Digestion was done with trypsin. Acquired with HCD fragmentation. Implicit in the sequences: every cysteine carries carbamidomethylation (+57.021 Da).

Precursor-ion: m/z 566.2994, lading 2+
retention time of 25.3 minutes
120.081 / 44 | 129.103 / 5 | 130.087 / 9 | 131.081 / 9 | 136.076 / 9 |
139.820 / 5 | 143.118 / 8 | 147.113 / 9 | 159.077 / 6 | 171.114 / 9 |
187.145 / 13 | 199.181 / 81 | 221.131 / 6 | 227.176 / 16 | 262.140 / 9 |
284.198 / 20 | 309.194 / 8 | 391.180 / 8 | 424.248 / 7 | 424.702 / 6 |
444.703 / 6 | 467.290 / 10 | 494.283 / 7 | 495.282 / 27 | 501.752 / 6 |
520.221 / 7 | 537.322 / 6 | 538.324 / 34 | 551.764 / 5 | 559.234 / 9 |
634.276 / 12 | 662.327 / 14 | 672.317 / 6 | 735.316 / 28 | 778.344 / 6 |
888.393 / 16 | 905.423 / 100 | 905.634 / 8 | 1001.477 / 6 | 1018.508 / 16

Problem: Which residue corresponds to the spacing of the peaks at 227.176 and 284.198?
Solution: Taking the difference yields 57.022, in agreement with glycine (G), residue mass 57.021.

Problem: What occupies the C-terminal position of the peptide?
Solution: The residue is lysine (K).

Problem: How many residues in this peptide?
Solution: 10 residues long.

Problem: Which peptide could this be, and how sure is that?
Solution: LLGLTNEEDK - very high

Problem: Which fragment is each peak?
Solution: 129.10 y1-H2O, 130.09 y1-NH3, 143.12 int(LG-CO), 147.11 y1, 171.11 int(LG), 199.18 a2, 227.18 b2, 262.14 y2, 284.20 b3, 391.18 y3, 424.70 y7++, 444.70 y8-NH3++, 520.22 y4, 634.28 y5, 735.32 y6, 888.39 y8-NH3, 905.42 y8, 1001.48 y9-NH3, 1018.51 y9

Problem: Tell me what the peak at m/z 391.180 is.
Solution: Assignment for m/z 391.180: y3, i.e. the last 3 residues (EDK), charge 1+.